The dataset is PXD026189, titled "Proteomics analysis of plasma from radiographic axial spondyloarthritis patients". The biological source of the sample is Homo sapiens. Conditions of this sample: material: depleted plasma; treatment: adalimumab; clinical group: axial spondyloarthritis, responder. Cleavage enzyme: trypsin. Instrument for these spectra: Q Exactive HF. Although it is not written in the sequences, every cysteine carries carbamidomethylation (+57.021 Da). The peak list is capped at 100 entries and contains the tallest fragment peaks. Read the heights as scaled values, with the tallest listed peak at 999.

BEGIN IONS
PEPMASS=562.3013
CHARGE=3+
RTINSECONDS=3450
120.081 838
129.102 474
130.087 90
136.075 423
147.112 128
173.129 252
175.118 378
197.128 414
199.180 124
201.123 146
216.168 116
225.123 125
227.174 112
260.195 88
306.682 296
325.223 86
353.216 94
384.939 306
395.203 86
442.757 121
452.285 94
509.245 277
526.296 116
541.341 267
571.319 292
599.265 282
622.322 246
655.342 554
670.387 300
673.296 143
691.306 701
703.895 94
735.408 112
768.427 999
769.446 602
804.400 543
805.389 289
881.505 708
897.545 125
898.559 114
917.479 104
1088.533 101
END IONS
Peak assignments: y6+ at 768.427 | y7+ at 881.505 | b6+ at 691.306 | y5+ at 655.342 | b7+ at 804.400 | y1-H2O+ at 129.102 | b6-H2O+ at 673.296 | y1+ at 147.112 | y4+ at 526.296 | b8+ at 917.479 | y1-NH3+ at 130.087 | y2+ at 260.195
ID: CKSSN[+0.9840]LIILEEHLK
Confidence: very likely
Also possible: none
Calculated mass: 1683.8866 Da
Precursor mass error: -2.7 ppm
Intensity explained: 40%
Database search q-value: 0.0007
From protein: Complement factor H (CFH, P08603)